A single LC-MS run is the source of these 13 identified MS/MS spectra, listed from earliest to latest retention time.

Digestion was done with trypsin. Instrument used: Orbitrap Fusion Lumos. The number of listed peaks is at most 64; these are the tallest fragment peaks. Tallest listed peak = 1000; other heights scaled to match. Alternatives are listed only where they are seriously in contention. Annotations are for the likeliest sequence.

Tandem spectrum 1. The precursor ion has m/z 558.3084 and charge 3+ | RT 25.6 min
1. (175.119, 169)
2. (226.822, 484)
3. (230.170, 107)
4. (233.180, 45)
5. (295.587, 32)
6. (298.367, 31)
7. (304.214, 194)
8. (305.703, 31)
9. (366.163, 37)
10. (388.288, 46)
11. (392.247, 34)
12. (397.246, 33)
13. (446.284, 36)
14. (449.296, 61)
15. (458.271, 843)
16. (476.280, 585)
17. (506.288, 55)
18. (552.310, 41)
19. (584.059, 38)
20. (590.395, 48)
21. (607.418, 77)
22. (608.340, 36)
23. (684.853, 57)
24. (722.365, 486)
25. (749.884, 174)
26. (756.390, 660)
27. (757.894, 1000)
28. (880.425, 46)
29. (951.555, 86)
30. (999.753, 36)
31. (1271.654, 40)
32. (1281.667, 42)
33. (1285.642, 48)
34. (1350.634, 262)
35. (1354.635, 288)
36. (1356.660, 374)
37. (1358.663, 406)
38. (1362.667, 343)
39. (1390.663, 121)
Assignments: 175.119 -> y1, 304.214 -> y2²⁺, 392.247 -> b1, 397.246 -> y4²⁺, 476.280 -> y6²⁺, 506.288 -> b2, 552.310 -> prec-H2O³⁺, 590.395 -> y2-NH3, 607.418 -> y2, 722.365 -> b4, 880.425 -> b6, 951.555 -> y6, 1281.667 -> y9
Candidate peptides:
  [+304.2071]-SNTDASGEK[+304.2071]R (confidence 99%)
Elemental formula: C56[13C]14H119N17[15N]4O25
Calculated monoisotopic mass: 1671.9037 Da

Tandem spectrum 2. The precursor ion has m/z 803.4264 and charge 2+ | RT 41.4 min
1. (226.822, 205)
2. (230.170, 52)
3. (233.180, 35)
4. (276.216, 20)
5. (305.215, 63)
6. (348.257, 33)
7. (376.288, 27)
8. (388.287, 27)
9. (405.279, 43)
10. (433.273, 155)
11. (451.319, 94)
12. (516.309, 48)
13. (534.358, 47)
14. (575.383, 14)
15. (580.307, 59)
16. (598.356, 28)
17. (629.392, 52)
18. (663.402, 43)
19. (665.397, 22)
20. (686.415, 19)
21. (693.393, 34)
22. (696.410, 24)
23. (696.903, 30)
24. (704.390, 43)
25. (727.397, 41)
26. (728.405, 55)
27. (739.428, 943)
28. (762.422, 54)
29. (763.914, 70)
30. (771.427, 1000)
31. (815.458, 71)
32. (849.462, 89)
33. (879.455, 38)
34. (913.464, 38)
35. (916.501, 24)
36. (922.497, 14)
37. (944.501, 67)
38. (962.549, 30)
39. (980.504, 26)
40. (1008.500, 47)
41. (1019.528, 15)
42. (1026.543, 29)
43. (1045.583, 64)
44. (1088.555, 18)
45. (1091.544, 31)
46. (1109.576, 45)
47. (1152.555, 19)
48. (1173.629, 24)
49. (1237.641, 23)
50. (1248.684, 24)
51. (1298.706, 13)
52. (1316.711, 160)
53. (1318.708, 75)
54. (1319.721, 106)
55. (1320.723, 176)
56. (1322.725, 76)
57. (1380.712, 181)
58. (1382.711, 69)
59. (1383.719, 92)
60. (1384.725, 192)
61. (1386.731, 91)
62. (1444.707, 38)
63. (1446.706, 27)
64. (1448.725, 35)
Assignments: 305.215 -> tag ion, 405.279 -> a1, 433.273 -> b1, 451.319 -> y1, 516.309 -> b2-CH4SO, 534.358 -> y2-CH4SO, 580.307 -> b2, 598.356 -> y2, 629.392 -> b3-CH4SO, 663.402 -> y3-CH4SO, 665.397 -> a3, 686.415 -> b4-CH4SO, 693.393 -> b3, 727.397 -> y3, 771.427 -> prec-CH4SO²⁺, 815.458 -> b5-CH4SO, 849.462 -> y5-CH4SO, 879.455 -> b5, 913.464 -> y5, 944.501 -> b6-CH4SO, 962.549 -> y6-CH4SO, 980.504 -> a6, 1008.500 -> b6, 1026.543 -> y6, 1109.576 -> y7-CH4SO
Candidate peptides:
  [+304.2071]-QM[+15.9949]LGEEM[+15.9949]K[+304.2071] (confidence 90%)
Elemental formula: C55[13C]14H118N12[15N]4O22S2
Calculated monoisotopic mass: 1604.8399 Da

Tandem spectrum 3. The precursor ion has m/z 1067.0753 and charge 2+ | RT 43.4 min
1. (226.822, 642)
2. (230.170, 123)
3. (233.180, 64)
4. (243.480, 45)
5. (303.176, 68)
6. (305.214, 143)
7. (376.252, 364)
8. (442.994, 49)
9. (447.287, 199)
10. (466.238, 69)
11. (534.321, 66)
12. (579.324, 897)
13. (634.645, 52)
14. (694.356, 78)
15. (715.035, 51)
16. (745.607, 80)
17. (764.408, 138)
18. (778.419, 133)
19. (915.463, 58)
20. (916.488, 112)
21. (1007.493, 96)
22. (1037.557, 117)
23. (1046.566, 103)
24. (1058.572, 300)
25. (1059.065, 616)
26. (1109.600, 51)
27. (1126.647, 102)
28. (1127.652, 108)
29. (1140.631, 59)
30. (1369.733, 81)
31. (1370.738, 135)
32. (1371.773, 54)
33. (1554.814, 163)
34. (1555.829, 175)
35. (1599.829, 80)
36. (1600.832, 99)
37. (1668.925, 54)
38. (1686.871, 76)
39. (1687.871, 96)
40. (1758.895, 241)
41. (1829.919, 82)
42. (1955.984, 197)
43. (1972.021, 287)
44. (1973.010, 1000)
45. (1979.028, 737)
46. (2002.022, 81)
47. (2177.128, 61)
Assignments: 303.176 -> y2, 305.214 -> tag ion, 376.252 -> b1, 447.287 -> b2, 466.238 -> y3, 534.321 -> b3, 579.324 -> y4, 694.356 -> y5, 764.408 -> b5, 1007.493 -> b7, 1058.572 -> prec-NH3²⁺, 1059.065 -> prec-NH3²⁺+i, 1126.647 -> y6, 1127.652 -> y6+i, 1369.733 -> y8, 1370.738 -> y8+i, 1554.814 -> b9, 1555.829 -> b9+i, 1599.829 -> y10, 1600.832 -> y10+i, 1686.871 -> y11, 1687.871 -> y11+i
Candidate peptides:
  [+304.2071]-AASTENEK[+304.2071]DLYQR (confidence 99%)
Elemental formula: C79[13C]14H151N21[15N]4O31
Calculated monoisotopic mass: 2132.1359 Da

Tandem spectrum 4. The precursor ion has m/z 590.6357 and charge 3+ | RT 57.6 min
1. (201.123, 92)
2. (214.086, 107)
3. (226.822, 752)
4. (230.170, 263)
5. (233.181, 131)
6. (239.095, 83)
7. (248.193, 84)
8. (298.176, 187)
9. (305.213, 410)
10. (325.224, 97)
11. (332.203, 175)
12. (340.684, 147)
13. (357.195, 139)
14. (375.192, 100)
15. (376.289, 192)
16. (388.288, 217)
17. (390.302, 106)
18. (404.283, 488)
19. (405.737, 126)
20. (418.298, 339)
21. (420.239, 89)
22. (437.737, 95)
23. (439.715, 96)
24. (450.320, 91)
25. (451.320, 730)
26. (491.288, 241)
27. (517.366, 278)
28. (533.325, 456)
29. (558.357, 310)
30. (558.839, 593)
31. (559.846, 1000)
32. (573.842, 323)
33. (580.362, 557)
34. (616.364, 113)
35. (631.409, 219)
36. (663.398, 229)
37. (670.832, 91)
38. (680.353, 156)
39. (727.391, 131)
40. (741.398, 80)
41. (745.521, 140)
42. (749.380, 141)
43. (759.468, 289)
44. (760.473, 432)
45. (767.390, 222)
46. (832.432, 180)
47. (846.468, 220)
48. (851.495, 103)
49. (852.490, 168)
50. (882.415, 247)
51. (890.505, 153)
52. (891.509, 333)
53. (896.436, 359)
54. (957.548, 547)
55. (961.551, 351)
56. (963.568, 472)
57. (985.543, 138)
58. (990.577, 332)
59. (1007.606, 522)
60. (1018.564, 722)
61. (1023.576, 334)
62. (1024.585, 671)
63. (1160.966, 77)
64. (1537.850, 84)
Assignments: 305.213 -> tag ion, 390.302 -> a1, 405.737 -> y4-CH4SO²⁺, 418.298 -> b1, 437.737 -> y4²⁺, 451.320 -> y1, 533.325 -> b2, 580.362 -> y2, 616.364 -> b3-CH4SO, 663.398 -> y3-CH4SO, 680.353 -> b3, 727.391 -> y3, 749.380 -> b4-H2O, 767.390 -> b4, 832.432 -> b5-CH4SO, 896.436 -> b5
Candidate peptides:
  [+304.2071]-IDM[+15.9949]SEFM[+15.9949]EK[+304.2071] (confidence 95%)
Elemental formula: C64[13C]14H126N12[15N]4O25S2
Calculated monoisotopic mass: 1768.8873 Da

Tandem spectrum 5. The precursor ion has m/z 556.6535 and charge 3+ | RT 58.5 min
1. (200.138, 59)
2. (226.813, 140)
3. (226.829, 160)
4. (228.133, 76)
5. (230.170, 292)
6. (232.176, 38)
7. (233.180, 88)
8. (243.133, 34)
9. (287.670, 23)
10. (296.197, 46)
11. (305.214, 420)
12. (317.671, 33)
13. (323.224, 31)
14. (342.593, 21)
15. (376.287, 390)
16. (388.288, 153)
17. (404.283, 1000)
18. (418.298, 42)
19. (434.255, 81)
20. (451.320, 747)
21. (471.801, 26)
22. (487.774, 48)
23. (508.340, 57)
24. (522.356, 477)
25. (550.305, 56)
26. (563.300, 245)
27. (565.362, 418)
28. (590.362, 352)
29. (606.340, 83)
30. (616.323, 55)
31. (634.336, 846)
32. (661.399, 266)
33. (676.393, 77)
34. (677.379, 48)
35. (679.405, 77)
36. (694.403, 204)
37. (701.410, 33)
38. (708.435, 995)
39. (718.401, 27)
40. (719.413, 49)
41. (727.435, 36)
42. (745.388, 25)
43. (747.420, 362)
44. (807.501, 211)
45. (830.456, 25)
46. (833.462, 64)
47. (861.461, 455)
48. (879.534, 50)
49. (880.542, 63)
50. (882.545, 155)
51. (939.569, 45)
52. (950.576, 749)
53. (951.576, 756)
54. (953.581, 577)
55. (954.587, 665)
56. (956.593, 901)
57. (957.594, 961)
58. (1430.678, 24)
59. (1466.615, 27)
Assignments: 305.214 -> tag ion, 434.255 -> b1, 451.320 -> y1, 563.300 -> b2, 565.362 -> y2, 606.340 -> a3, 616.323 -> b3-H2O, 634.336 -> b3, 676.393 -> y3-H2O, 677.379 -> y3-NH3, 694.403 -> y3, 747.420 -> b4, 861.461 -> b5
Candidate peptides:
  [+304.2071]-EEALNLENK[+304.2071] (confidence 99%)
Elemental formula: C60[13C]14H124N14[15N]4O24
Calculated monoisotopic mass: 1666.9387 Da

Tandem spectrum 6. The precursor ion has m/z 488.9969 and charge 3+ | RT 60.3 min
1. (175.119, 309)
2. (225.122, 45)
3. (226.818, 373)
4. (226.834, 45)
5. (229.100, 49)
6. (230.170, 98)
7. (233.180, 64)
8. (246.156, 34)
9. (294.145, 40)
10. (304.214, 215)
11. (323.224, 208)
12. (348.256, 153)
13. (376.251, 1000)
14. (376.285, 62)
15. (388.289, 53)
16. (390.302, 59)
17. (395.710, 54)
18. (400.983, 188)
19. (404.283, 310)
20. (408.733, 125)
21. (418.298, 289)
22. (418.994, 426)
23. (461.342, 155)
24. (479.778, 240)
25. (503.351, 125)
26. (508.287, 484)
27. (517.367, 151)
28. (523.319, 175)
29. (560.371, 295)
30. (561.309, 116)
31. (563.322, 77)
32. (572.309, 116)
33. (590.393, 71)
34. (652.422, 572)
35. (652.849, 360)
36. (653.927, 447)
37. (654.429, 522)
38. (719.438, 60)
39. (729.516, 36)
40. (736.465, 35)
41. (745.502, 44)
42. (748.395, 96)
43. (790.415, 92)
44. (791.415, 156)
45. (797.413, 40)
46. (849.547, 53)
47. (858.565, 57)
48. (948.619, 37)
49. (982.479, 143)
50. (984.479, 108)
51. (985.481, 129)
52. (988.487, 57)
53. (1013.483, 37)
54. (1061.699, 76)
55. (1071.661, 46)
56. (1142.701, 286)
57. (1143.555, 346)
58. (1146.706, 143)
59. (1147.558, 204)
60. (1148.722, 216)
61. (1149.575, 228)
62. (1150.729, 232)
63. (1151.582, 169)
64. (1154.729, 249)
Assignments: 175.119 -> y1, 304.214 -> y2²⁺, 376.285 -> a1, 404.283 -> b1, 517.367 -> b2, 590.393 -> y2-NH3, 719.438 -> y3-NH3, 729.516 -> b4, 736.465 -> y3, 849.547 -> y4, 858.565 -> b5, 948.619 -> y5, 1061.699 -> y6
Candidate peptides:
  [+304.2071]-VLVIEK[+304.2071]R (confidence 90%)
Elemental formula: C55[13C]14H123N13[15N]4O16
Calculated monoisotopic mass: 1463.9685 Da

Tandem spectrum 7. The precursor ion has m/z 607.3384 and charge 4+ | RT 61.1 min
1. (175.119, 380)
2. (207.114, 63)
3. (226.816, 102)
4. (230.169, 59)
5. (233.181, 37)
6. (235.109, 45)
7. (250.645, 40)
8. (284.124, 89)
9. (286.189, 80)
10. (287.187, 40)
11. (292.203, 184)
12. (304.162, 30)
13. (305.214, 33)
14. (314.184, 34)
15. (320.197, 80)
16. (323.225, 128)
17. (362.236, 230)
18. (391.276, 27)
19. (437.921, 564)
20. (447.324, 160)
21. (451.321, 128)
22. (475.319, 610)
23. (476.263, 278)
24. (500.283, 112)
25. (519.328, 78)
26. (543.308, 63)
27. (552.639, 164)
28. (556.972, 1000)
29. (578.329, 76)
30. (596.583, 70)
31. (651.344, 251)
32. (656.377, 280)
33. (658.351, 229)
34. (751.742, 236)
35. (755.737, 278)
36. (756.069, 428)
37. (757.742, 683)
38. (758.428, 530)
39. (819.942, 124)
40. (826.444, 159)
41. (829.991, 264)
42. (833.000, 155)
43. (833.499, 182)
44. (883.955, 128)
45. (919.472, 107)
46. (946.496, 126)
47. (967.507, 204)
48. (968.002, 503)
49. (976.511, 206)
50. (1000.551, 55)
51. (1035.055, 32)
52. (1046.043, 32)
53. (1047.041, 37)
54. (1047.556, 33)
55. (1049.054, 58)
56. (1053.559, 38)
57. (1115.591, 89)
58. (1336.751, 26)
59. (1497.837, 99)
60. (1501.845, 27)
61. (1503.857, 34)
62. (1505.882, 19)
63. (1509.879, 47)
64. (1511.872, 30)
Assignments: 175.119 -> y1, 250.645 -> y4²⁺, 284.124 -> internal PAD, 304.162 -> y2, 305.214 -> tag ion, 362.236 -> b1, 437.921 -> y11³⁺, 447.324 -> a2, 475.319 -> b2, 476.263 -> y12³⁺, 500.283 -> y4, 552.639 -> b12³⁺, 556.972 -> y14³⁺, 578.329 -> y10²⁺, 651.344 -> y17³⁺, 656.377 -> y11²⁺, 658.351 -> y6, 819.942 -> b12-NH3²⁺, 826.444 -> y14-NH3²⁺, 883.955 -> y15-NH3²⁺, 919.472 -> y16-NH3²⁺, 967.507 -> y17-H2O²⁺, 968.002 -> y17-NH3²⁺, 976.511 -> y17²⁺, 1115.591 -> b8
Candidate peptides:
  [+304.2071]-GIPADLEDRRVEITGPVER (confidence 99%)
Elemental formula: C98[13C]7H177N29[15N]2O34
Calculated monoisotopic mass: 2425.3250 Da

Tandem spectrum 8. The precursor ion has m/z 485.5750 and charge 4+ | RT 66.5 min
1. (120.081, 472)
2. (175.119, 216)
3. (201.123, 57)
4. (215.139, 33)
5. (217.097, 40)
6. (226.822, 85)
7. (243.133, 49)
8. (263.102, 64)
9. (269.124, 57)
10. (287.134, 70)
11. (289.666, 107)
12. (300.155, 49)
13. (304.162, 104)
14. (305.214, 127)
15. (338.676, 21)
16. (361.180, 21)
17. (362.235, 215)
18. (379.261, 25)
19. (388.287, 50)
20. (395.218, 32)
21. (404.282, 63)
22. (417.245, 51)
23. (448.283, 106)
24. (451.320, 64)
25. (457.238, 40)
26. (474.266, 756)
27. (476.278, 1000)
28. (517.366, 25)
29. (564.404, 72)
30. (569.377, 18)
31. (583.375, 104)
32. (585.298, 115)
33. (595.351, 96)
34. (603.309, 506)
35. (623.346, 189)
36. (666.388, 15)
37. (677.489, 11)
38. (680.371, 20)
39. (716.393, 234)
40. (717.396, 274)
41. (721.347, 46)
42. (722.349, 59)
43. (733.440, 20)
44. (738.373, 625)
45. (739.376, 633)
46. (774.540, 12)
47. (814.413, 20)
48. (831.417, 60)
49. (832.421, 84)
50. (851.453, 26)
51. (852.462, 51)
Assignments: 305.214 -> tag ion, 379.261 -> y4-NH3²⁺, 404.282 -> b1, 451.320 -> y1, 517.366 -> b2, 564.404 -> y2, 583.375 -> b5²⁺, 677.489 -> y3, 733.440 -> b4, 774.540 -> y4
Candidate peptides:
  [+304.2071]-VITDK[+304.2071]PIIK[+304.2071] (confidence 90%)
Elemental formula: C72[13C]21H162N14[15N]6O22
Calculated monoisotopic mass: 1938.2699 Da
Likely co-fragmented peptide: [+304.2071]-GNFDLEGLER/3 at m/z 485.26, with 175.119 -> y1, 304.162 -> y2, 417.245 -> y3, 474.266 -> y4, 476.278 -> b2, 603.309 -> y5, 623.346 -> b3, 716.393 -> y6, 738.373 -> b4, 831.417 -> y7, 851.453 -> b5

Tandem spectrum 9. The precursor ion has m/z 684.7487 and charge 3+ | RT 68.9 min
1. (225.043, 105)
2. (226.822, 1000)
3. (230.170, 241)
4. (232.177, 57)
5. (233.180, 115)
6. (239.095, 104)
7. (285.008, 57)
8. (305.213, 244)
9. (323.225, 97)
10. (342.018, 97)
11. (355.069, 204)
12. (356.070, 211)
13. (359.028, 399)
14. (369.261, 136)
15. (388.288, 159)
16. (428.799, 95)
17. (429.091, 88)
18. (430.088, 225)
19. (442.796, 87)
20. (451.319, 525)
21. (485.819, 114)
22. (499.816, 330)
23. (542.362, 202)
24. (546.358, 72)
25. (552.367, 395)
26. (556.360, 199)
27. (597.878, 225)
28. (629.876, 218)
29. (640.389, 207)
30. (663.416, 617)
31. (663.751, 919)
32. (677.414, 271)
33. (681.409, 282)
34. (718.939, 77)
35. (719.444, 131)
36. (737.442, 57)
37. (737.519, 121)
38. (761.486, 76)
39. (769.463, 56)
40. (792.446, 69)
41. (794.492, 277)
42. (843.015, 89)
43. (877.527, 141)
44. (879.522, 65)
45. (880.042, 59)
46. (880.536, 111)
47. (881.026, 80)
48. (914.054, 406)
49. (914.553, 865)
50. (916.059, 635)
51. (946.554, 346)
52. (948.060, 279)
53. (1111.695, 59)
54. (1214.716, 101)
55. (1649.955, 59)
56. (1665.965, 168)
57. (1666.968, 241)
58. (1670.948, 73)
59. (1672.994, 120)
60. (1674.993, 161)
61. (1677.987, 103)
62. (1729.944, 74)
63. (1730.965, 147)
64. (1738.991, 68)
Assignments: 305.213 -> tag ion, 369.261 -> b1²⁺, 442.796 -> b2²⁺, 451.319 -> y1, 499.816 -> b3²⁺, 552.367 -> y2, 556.360 -> b4²⁺, 629.876 -> b5²⁺, 663.416 -> prec-CH4SO³⁺, 663.751 -> prec-CH4SO³⁺+i, 677.414 -> b6-H2O²⁺, 681.409 -> y3, 737.519 -> b1, 794.492 -> y4, 877.527 -> y5-CH4SO
Candidate peptides:
  [+304.2071]-K[+304.2071]FNLM[+15.9949]LETK[+304.2071] (confidence 99%)
Elemental formula: C75[13C]21H161N15[15N]6O24S
Calculated monoisotopic mass: 2051.2271 Da

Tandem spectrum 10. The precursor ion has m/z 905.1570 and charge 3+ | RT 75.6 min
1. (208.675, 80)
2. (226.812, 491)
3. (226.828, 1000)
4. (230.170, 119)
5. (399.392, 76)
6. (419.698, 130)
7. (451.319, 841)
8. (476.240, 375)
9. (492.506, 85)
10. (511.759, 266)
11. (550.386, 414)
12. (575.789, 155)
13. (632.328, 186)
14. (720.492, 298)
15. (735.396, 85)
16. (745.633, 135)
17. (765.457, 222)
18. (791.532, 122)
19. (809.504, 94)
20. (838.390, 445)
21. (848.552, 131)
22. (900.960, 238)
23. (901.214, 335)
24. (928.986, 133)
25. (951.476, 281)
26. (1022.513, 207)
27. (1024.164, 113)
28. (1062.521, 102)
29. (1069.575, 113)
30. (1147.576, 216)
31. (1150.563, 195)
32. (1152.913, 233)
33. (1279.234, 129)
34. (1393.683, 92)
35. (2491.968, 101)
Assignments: 451.319 -> y1, 550.386 -> y2, 720.492 -> y4, 791.532 -> y5, 838.390 -> b4, 848.552 -> y6, 951.476 -> b5, 1022.513 -> b6, 1150.563 -> b7
Candidate peptides:
  [+304.2071]-M[+15.9949]QEEIAQLEVTGESGAGLVK[+304.2071] (confidence 90%)
Elemental formula: C104[13C]14H199N25[15N]4O40S
Calculated monoisotopic mass: 2712.4501 Da

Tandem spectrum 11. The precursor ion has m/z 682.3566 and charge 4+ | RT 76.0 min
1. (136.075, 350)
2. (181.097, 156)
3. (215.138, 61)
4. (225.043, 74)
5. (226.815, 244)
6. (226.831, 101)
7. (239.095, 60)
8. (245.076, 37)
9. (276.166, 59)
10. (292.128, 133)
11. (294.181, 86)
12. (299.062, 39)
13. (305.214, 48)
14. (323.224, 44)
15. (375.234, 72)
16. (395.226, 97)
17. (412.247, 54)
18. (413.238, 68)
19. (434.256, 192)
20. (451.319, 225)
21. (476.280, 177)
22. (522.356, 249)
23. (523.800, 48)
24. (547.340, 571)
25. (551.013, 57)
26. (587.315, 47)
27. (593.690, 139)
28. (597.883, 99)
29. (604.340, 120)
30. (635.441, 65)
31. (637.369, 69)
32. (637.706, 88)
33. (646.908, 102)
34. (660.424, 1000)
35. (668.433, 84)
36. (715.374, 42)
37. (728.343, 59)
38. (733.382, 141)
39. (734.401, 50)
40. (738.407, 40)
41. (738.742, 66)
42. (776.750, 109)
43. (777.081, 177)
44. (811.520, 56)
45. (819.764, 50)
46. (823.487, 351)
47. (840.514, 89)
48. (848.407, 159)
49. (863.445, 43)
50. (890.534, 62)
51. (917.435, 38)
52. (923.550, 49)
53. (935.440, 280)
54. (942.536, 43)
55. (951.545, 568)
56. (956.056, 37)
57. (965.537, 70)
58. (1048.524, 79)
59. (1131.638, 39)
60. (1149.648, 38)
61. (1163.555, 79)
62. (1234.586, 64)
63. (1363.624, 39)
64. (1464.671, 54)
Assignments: 136.075 -> imm Y, 215.138 -> internal TL, 245.076 -> internal DE, 276.166 -> y2, 292.128 -> internal YQ, 305.214 -> tag ion, 375.234 -> y3, 413.238 -> internal PTLT, 434.256 -> b1, 476.280 -> y4, 547.340 -> b2, 587.315 -> y5-NH3, 604.340 -> y5, 660.424 -> b3, 715.374 -> y6-H2O, 733.382 -> y6, 823.487 -> b4, 848.407 -> y7, 917.435 -> y8-H2O, 923.550 -> a5, 935.440 -> y8, 951.545 -> b5, 1048.524 -> y9, 1131.638 -> b7-H2O, 1149.648 -> b7, 1163.555 -> y10, 1234.586 -> y11, 1363.624 -> y12, 1464.671 -> y13
Candidate peptides:
  [+304.2071]-ELIYQPTLTEADLSDEQTVTR (confidence 99%)
Elemental formula: C112[13C]7H193N27[15N]2O43
Calculated monoisotopic mass: 2725.3983 Da

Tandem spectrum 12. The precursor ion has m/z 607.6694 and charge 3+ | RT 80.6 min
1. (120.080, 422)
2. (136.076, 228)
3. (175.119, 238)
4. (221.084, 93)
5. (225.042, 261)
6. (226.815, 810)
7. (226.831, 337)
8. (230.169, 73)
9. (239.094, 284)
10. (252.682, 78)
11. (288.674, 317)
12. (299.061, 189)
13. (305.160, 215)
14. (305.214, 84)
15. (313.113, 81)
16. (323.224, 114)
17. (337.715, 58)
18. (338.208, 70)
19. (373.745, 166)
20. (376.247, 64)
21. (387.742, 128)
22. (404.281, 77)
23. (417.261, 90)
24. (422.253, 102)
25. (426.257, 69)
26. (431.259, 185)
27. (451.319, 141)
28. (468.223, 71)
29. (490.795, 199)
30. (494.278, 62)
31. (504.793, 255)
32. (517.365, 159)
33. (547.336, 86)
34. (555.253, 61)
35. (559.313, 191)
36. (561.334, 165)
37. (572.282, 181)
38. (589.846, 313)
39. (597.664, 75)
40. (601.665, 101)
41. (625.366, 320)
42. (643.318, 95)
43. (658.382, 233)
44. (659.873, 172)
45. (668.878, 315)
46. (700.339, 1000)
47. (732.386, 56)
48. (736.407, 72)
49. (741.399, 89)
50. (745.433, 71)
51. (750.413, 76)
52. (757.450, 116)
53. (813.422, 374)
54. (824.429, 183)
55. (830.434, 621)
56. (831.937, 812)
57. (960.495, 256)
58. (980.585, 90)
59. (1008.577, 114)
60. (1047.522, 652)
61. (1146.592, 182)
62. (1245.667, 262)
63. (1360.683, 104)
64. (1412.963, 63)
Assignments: 120.080 -> imm F, 136.076 -> imm Y, 175.119 -> y1, 288.674 -> b2²⁺, 305.160 -> y2-NH3, 305.214 -> tag ion, 338.208 -> b3²⁺, 387.742 -> b4²⁺, 422.253 -> b5-H2O²⁺, 431.259 -> b5²⁺, 468.223 -> y3-NH3, 504.793 -> b6²⁺, 555.253 -> y4-NH3, 559.313 -> b2-NH3, 561.334 -> b7²⁺, 572.282 -> y4, 589.846 -> b8²⁺, 601.665 -> prec-H2O³⁺, 625.366 -> b9²⁺, 643.318 -> y5, 658.382 -> b3-NH3, 659.873 -> b10-H2O²⁺, 668.878 -> b10²⁺, 700.339 -> y6, 741.399 -> b11-H2O²⁺, 750.413 -> b11²⁺, 757.450 -> b4-NH3, 813.422 -> y7, 960.495 -> y8, 980.585 -> a6, 1008.577 -> b6, 1047.522 -> y9, 1146.592 -> y10, 1245.667 -> y11, 1360.683 -> y12
Candidate peptides:
  [+304.2071]-RDVVSFLGASYFR (confidence 99%)
Elemental formula: C78[13C]7H130N20[15N]2O22
Calculated monoisotopic mass: 1819.9906 Da

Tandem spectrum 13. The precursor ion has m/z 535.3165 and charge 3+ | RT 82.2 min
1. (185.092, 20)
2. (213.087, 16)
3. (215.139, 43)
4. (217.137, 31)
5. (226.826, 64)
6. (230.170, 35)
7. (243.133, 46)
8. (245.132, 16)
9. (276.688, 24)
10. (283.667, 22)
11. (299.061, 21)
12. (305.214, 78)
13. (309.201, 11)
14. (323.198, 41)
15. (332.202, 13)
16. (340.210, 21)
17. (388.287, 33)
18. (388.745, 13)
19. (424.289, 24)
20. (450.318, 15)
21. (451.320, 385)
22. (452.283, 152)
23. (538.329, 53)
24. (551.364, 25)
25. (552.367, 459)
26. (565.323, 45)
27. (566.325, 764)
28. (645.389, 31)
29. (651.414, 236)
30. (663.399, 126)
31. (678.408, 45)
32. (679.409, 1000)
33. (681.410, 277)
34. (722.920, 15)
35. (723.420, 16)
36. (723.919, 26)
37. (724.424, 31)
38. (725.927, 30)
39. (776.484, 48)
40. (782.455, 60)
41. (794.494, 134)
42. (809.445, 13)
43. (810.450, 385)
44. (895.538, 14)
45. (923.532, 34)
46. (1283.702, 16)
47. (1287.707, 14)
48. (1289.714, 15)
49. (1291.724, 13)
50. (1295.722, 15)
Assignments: 215.139 -> internal LE-CO, 217.137 -> internal LM-CO, 243.133 -> internal LE, 245.132 -> internal LM, 276.688 -> y2²⁺, 305.214 -> tag ion, 332.202 -> y3-H2O²⁺, 388.745 -> y4-H2O²⁺, 424.289 -> a1, 451.320 -> y1, 452.283 -> b1, 538.329 -> a2, 552.367 -> y2, 566.325 -> b2, 651.414 -> a3, 663.399 -> y3-H2O, 679.409 -> b3, 681.410 -> y3, 776.484 -> y4-H2O, 782.455 -> a4, 794.494 -> y4, 810.450 -> b4, 895.538 -> a5, 923.532 -> b5
Candidate peptides:
  [+304.2071]-FNLMLETK[+304.2071] (confidence 99%)
Elemental formula: C61[13C]14H124N12[15N]4O19S
Calculated monoisotopic mass: 1602.9300 Da